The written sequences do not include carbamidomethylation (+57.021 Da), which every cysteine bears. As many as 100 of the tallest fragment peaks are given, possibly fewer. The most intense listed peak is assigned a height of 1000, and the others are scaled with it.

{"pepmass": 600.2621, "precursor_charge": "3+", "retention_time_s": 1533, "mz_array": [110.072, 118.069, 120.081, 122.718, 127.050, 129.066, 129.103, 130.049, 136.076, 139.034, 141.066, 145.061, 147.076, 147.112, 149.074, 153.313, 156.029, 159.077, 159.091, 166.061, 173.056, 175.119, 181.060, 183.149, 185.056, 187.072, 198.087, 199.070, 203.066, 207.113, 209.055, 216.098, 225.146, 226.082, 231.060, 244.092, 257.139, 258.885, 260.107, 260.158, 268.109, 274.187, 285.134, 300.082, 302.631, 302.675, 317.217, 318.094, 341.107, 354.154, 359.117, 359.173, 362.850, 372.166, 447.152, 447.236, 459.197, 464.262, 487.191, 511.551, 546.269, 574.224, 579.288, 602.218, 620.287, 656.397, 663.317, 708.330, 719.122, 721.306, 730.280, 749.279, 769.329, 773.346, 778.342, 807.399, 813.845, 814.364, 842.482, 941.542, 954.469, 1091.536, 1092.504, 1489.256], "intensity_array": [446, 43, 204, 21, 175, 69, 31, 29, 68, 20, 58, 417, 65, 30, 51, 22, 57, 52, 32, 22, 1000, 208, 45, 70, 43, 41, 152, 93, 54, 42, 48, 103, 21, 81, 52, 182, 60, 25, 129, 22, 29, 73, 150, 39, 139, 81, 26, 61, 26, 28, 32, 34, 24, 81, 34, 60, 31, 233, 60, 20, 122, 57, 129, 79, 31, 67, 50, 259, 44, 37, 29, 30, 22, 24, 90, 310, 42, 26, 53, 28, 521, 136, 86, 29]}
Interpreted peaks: 175.119 -> y1 +R, 274.187 -> y2 +V, 464.262 -> y3 +W(kyn), 579.288 -> y4 +D, 708.330 -> y5 +E, 807.399 -> y6 +V, 954.469 -> y7 +F, 1091.536 -> y8 +H, 546.269 -> y8++, 663.317 -> y10++ +SF, 778.342 -> y12++ +DD, 173.056 -> b2 +DG, 244.092 -> b3 +A, 359.117 -> b4 +D, 447.236 -> y3-NH3, 226.082 -> b3-H2O, 341.107 -> b4-H2O, 145.061 -> a2, 216.098 -> a3, 129.066 -> int GA, 159.077 -> int AD-CO, 185.056 -> int DS-H2O, 187.072 -> int AD, 203.066 -> int DS, 231.060 -> int DD, 257.139 -> int FH-CO, 285.134 -> int FH, 300.082 -> int DDS-H2O, 318.094 -> int DDS, 354.154 -> int SFH-H2O, 372.166 -> int SFH, 487.191 -> int DSFH, 110.072 -> imm(H), 120.081 -> imm(F), 159.091 -> imm(W)
Call: DGADDSFHFVEDW(kyn)VR
Confidence: 90%
Mods: oxidation to kynurenine on W13; Chemical formula: C79H107N21O28; Precursor mass error: +2.8 ppm; Share of listed intensity explained: 69%; Bond coverage: 12 of 14; From protein: Carbonic anhydrase (LOC100834303, A0A0Q3GCH7); Residues: 191-205; Species: Brachypodium distachyon; Stretches of unproven order: D1-G2, S6-F7

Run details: This one is from Brachypodium distachyon. Experimental condition: material: leaf; health: healthy; extract: co-immunoprecipitation eluate, in-gel trypsin digest. Protease for the digest: trypsin. For these measurements the instrument was Q Exactive HF and fragmentation was done by HCD.